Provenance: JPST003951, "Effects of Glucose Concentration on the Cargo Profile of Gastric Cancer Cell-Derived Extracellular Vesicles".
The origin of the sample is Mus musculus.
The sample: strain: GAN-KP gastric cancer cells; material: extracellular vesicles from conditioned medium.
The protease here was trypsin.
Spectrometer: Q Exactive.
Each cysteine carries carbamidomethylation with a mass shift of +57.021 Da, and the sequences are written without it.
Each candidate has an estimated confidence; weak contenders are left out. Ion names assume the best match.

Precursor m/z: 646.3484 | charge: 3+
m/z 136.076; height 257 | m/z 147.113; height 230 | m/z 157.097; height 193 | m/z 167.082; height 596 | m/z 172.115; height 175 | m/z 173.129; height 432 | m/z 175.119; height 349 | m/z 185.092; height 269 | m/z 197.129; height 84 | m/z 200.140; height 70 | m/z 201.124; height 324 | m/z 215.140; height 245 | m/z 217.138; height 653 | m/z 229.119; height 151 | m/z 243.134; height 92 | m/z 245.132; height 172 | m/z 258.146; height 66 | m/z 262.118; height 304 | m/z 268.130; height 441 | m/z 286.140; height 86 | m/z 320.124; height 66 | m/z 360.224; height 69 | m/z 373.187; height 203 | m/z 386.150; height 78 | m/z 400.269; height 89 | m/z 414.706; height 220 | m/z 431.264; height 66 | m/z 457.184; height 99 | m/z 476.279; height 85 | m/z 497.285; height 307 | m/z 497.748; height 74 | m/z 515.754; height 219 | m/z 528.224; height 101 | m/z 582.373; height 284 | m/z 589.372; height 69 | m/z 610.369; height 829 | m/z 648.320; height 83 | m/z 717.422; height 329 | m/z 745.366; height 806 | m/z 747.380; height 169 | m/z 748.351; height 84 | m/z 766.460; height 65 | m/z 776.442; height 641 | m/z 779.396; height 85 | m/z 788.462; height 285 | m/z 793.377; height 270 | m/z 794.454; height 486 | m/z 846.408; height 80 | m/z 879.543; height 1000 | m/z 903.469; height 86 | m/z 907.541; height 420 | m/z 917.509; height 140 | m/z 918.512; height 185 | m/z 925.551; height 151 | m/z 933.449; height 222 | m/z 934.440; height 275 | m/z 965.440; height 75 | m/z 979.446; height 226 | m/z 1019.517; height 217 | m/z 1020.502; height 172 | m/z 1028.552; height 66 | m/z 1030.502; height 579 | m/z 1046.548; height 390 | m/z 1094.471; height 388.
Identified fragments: 147.113 = y1; 360.224 = y4; 431.264 = y5; 648.320 = y7; 745.366 = y8; 373.187 = y8++; 846.408 = y9; 933.449 = y10; 1030.502 = y11; 515.754 = y11++; 497.285 = b5; 610.369 = b6; 794.454 = b8; 907.541 = b9; 200.140 = y2-H2O; 201.124 = y2-NH3; 414.706 = y9-H2O++; 776.442 = b8-H2O; 582.373 = a6; 766.460 = a8; 879.543 = a9; 258.146 = internal-SGL; 268.130 = internal-PST-H2O; 286.140 = internal-PST; 386.150 = internal-PGCA; 457.184 = internal-PGCAA; 528.224 = internal-PGCAAA
Best hit: RVPSGLPSIPSTPGCAAAAK
Chance of being right: 99%
Mods: only the fixed ones
Intensity explained: 50%
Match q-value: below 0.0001
Measured neutral mass: 1936.023 Da
Order not shown by the fragments: R1-G5, P7-S8, G14-C15